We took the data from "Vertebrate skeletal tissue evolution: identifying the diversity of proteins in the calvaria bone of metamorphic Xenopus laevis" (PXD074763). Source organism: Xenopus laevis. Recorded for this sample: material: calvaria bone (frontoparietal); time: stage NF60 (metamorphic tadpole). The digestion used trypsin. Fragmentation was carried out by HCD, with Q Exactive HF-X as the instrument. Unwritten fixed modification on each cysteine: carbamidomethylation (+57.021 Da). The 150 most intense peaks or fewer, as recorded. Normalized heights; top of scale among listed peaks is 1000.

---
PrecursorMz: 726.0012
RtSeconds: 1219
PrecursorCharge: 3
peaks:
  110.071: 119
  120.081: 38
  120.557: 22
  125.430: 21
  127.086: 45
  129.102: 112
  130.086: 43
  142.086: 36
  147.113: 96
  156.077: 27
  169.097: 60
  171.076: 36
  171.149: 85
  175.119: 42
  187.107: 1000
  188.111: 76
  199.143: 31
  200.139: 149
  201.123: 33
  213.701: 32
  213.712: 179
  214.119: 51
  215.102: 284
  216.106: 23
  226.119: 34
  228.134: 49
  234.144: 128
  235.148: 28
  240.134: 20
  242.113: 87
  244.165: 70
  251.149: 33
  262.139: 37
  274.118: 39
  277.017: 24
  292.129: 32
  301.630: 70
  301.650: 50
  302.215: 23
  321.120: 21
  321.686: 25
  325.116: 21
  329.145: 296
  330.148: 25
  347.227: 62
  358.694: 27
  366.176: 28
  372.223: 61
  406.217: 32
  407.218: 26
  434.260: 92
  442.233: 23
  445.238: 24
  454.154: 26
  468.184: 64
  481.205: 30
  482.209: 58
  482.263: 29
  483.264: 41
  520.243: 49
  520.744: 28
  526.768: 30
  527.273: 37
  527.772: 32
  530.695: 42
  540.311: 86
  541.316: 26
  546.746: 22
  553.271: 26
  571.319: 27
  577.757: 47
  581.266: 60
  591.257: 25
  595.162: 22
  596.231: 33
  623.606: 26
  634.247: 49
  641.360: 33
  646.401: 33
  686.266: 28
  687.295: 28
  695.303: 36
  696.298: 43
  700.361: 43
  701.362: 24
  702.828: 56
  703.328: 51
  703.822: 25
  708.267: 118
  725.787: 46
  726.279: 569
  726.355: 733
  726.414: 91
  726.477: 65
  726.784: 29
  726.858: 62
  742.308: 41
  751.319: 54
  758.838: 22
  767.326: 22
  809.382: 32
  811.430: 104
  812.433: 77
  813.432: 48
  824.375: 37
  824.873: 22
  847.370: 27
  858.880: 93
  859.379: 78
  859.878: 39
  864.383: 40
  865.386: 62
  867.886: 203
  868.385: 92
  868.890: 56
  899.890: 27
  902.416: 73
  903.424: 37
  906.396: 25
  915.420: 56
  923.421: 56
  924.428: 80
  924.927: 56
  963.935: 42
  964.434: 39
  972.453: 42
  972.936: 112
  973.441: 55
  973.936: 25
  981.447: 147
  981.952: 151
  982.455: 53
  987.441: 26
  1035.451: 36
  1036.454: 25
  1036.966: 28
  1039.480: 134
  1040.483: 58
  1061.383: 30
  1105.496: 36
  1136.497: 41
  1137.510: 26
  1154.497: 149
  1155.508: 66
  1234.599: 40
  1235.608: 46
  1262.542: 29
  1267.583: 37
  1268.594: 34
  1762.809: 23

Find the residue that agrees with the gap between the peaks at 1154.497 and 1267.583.
The spacing comes out at 113.086. That corresponds to leucine or isoleucine (L/I), residue mass 113.084.

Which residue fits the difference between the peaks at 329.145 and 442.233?
They sit 113.088 apart, and that matches leucine or isoleucine (L/I) (residue mass 113.084).

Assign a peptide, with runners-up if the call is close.
DVNLSNEHLN(deam)HSDEHSLSK
Reliability: confident

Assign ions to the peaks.
y1 at 147.113 | y2 at 234.144 | y3 at 347.227 | y4 at 434.260 | y5 at 571.319 | y6 at 700.361 | y8 at 902.416 | y9 at 1039.480 | y9^2 at 520.243 | y10 at 1154.497 | y10^2 at 577.757 | y11 at 1267.583 | y12^2 at 702.828 | y14^2 at 824.375 | y15^2 at 867.886 | y16^2 at 924.428 | y17^2 at 981.447 | b2 at 215.102 | b3 at 329.145 | b4 at 442.233 | y1-18 at 129.102 | y1-17 at 130.086 | y10-18 at 1136.497 | y13-17^2 at 758.838 | y15-18^2 at 858.880 | y16-18^2 at 915.420 | y17-17^2 at 972.936 | a2 at 187.107 | NL-28 internal at 200.139 | LS internal at 201.123 | VN internal at 214.119 | NL internal at 228.134 | HL internal at 251.149 | HLN(deam) internal at 366.176 | SNEH internal at 468.184 | imm H at 110.071 | a2 iso1 at 188.111 | b2 iso1 at 216.106 | y2 iso1 at 235.148 | b3 iso1 at 330.148 | y9^2 iso1 at 520.744 | y6 iso1 at 701.362 | y12^2 iso1 at 703.328 | y14^2 iso1 at 824.873 | y15-18^2 iso1 at 859.379 | y15-18^2 iso2 at 859.878 | y15^2 iso1 at 868.385 | y15^2 iso2 at 868.890 | y8 iso1 at 903.424 | y16^2 iso1 at 924.927 | y17-17^2 iso1 at 973.441 | y17-17^2 iso2 at 973.936 | y17^2 iso1 at 981.952 | y17^2 iso2 at 982.455 | y9 iso1 at 1040.483 | y10-18 iso1 at 1137.510 | y10 iso1 at 1155.508 | y11 iso1 at 1268.594

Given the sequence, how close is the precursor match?
theoretical_mz=726.0016; error=-0.5 ppm.